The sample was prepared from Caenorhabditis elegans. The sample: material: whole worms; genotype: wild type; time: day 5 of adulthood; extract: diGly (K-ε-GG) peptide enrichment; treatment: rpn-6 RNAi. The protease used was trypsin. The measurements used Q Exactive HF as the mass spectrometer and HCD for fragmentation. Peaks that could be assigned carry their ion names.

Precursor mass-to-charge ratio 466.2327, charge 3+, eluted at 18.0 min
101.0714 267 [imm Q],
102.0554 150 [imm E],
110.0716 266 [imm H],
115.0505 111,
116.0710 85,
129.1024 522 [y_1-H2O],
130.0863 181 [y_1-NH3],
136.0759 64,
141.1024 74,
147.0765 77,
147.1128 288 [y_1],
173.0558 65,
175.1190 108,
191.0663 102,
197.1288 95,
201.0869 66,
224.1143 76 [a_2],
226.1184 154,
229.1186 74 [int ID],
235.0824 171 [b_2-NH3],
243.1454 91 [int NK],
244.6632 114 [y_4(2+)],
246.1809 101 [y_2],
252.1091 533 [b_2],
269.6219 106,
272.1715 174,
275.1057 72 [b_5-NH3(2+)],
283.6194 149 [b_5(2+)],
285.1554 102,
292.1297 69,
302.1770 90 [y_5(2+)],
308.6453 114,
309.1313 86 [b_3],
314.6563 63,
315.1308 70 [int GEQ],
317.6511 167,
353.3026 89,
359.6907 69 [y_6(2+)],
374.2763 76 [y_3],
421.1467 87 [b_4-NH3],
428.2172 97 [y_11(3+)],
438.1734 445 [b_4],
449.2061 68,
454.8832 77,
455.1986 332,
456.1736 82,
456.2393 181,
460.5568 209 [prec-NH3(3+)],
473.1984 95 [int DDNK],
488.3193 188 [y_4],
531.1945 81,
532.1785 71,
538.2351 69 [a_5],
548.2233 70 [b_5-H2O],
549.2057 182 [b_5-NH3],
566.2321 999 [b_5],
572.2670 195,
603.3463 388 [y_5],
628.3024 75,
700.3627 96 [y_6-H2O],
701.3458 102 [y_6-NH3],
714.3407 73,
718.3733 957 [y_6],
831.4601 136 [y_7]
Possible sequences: {"NHGEQIDDNKVK": 0.99}
Modifications: none
Molecular formula: C57H93N19O22
Mass error: +1.4 ppm
Share of listed intensity explained: 71%
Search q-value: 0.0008
Protein: MD-2-related lipid-recognition domain-containing protein (C17F4.7, Q9BKP8)
Residues: 78-89
Species: Caenorhabditis elegans
Neutral mass: 1395.676 Da
Cleavage: one end was not made by the enzyme
Order not fixed by the main ion series: none